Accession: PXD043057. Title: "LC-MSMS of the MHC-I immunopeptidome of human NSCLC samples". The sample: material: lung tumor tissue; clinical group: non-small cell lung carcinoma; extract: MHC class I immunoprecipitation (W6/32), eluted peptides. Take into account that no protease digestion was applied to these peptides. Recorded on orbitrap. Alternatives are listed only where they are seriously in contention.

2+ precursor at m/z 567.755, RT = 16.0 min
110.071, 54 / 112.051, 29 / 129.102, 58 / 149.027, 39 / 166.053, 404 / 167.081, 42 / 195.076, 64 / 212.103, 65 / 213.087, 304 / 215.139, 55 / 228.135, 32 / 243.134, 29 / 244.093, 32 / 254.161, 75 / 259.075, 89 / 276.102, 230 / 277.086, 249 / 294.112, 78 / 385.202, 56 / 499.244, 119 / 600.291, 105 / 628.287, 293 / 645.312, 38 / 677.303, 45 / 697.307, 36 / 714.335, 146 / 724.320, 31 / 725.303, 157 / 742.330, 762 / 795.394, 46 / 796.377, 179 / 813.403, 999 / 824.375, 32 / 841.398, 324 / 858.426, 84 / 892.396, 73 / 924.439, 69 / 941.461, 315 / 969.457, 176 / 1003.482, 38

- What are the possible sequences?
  {"RPMNENVQM[Oxidation]": 0.99}

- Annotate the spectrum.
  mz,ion
166.053,y1
228.135,internal VQ
244.093,internal NE
254.161,b2
276.102,y2-H2O
277.086,y2-NH3
294.112,y2
385.202,b3
499.244,b4
600.291,a5
628.287,b5
714.335,a6
724.320,b6-H2O
725.303,b6-NH3
742.330,b6
813.403,a7
824.375,b7-NH3
841.398,b7
941.461,a8
969.457,b8